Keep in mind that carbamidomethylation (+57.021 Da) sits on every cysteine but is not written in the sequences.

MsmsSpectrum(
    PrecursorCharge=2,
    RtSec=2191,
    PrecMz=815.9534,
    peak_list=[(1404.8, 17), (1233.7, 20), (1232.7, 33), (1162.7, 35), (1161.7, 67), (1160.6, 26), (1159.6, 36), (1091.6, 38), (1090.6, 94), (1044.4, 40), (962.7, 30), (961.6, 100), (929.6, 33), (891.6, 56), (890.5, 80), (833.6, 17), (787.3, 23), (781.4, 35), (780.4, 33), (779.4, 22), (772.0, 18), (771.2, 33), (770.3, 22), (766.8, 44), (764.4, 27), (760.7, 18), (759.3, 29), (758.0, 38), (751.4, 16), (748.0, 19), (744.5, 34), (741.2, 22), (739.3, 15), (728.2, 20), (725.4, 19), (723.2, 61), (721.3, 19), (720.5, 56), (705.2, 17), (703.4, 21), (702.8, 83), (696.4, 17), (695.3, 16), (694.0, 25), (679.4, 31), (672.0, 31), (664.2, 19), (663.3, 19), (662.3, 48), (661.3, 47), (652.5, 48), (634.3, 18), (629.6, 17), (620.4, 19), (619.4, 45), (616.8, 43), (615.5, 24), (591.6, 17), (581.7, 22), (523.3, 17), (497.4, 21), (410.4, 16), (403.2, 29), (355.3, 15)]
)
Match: LLTAAAEAGLTSEAGKK (0.99)
Modifications: none
Elemental formula: C70H123N19O25
Monoisotopic mass: 1629.8938 Da
Precursor mass error: -0.9 ppm
Explained intensity: 41%
Bond coverage: 10 of 16
Protein's organism: Trypanosoma cruzi
Neutral mass: 1629.892 Da
Identified fragments:
403.2	y(4)
523.3	b(6)-18
619.4	y(6)
620.4	y(6) M+1
652.5	y(14)^2+ or b(7)-18
720.5	y(7)
721.3	y(7) M+1
780.4	b(9)-18
833.6	y(8)
890.5	y(9)
891.6	y(9) M+1
961.6	y(10)
962.7	y(10) M+1
1090.6	y(11)
1091.6	y(11) M+1
1161.7	y(12)
1162.7	y(12) M+1
1232.7	y(13)
1233.7	y(13) M+1
1404.8	y(15)

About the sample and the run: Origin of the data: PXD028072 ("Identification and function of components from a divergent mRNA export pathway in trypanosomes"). Organism: Trypanosoma cruzi Dm28c. Sample conditions: strain: Dm28c; genotype: wild type. Digestion enzyme: trypsin. Instrument = LTQ Orbitrap XL ETD. Fragments were measured at unit resolution, so match them within 0.5 m/z.